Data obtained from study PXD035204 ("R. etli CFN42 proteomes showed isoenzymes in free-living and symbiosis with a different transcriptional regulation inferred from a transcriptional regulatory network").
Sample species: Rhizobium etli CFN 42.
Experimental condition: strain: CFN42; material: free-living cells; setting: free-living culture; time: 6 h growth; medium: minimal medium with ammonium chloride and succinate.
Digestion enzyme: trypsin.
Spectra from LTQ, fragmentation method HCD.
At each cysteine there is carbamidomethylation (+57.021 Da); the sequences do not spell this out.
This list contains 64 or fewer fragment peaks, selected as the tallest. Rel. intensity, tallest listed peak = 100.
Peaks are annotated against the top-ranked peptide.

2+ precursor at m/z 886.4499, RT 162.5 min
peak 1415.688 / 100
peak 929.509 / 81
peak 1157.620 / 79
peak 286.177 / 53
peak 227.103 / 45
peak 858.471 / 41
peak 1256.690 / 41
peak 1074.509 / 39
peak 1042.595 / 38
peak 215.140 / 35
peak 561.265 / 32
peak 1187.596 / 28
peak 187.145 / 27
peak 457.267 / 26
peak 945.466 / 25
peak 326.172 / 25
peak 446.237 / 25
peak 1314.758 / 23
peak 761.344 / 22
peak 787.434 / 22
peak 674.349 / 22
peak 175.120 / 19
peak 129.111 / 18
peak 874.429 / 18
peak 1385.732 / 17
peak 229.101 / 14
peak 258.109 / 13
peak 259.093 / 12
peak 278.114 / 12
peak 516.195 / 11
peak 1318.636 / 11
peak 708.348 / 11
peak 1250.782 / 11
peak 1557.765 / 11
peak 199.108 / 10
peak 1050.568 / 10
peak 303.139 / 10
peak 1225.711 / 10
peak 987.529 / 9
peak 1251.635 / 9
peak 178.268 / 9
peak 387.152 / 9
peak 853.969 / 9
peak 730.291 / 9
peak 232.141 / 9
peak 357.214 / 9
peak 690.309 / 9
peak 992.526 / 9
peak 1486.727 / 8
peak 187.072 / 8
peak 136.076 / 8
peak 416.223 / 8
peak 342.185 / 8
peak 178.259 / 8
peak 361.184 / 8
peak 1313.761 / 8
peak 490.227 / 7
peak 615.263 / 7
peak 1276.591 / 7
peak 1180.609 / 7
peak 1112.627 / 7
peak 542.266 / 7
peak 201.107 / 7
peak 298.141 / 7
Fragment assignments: 175.120 [y1]; 187.145 [a2]; 215.140 [b2]; 286.177 [b3]; 342.185 [internal PMI]; 357.214 [b4]; 387.152 [internal N(+0.98)GVD]; 446.237 [y4]; 542.266 [internal PMIEA]; 561.265 [y5]; 690.309 [y6]; 708.348 [y13²⁺]; 761.344 [y7]; 874.429 [y8]; 945.466 [y9]; 1074.509 [y10]; 1187.596 [y11]; 1318.636 [y12]; 1415.688 [y13]; 1486.727 [y14]; 1557.765 [y15]
Suggested sequence: TLAAPMIEALAEN(+0.98)GVDR [firm, 99%]
PTMs: deamidation on N13
Chemical formula: C75H126N20O27S
Calculated mass: 1770.8822 Da
Mass error: +1.7 ppm
Backbone bonds with an ion: 13 of 16
Source protein: Coproporphyrinogen-III oxidase (hemNf, Q2JYC8)
Protein positions: 146-162
Precursor neutral mass: 1770.885 Da
Residues whose order the peaks leave open: T1-L2, G14-D16